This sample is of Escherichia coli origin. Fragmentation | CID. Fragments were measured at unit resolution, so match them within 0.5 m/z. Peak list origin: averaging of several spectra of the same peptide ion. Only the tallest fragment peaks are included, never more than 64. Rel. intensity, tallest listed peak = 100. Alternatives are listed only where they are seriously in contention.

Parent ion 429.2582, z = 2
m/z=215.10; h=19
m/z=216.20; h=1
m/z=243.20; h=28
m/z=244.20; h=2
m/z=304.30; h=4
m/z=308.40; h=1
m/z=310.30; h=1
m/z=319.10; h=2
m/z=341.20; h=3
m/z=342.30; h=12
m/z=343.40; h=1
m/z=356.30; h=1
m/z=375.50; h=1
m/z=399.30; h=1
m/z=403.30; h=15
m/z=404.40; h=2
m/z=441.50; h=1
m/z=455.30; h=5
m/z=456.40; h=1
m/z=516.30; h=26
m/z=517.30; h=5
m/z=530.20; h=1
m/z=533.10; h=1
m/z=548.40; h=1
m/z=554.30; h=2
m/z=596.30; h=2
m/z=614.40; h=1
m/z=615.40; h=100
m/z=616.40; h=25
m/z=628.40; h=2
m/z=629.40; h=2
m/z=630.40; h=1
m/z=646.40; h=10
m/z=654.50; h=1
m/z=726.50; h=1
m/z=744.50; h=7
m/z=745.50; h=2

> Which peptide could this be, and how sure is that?
1. IEVLVER (99%)

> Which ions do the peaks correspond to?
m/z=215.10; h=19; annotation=a2
m/z=216.20; h=1; annotation=n/a
m/z=243.20; h=28; annotation=b2
m/z=244.20; h=2; annotation=n/a
m/z=304.30; h=4; annotation=y2
m/z=308.40; h=1; annotation=n/a
m/z=310.30; h=1; annotation=n/a
m/z=319.10; h=2; annotation=n/a
m/z=341.20; h=3; annotation=n/a
m/z=342.30; h=12; annotation=b3
m/z=343.40; h=1; annotation=n/a
m/z=356.30; h=1; annotation=n/a
m/z=375.50; h=1; annotation=n/a
m/z=399.30; h=1; annotation=n/a
m/z=403.30; h=15; annotation=y3
m/z=404.40; h=2; annotation=y3 isotope
m/z=441.50; h=1; annotation=n/a
m/z=455.30; h=5; annotation=b4
m/z=456.40; h=1; annotation=b4 isotope
m/z=516.30; h=26; annotation=y4
m/z=517.30; h=5; annotation=y4 isotope
m/z=530.20; h=1; annotation=n/a
m/z=533.10; h=1; annotation=n/a
m/z=548.40; h=1; annotation=n/a
m/z=554.30; h=2; annotation=b5
m/z=596.30; h=2; annotation=n/a
m/z=614.40; h=1; annotation=n/a
m/z=615.40; h=100; annotation=y5
m/z=616.40; h=25; annotation=y5 isotope
m/z=628.40; h=2; annotation=n/a
m/z=629.40; h=2; annotation=n/a
m/z=630.40; h=1; annotation=n/a
m/z=646.40; h=10; annotation=n/a
m/z=654.50; h=1; annotation=n/a
m/z=726.50; h=1; annotation=n/a
m/z=744.50; h=7; annotation=y6
m/z=745.50; h=2; annotation=y6 isotope

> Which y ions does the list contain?
y2, y3, y4, y5 and y6.

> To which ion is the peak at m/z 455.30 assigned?
m/z 455.30 is identified as b4, representing the first 4 residues (IEVL), charge 1+.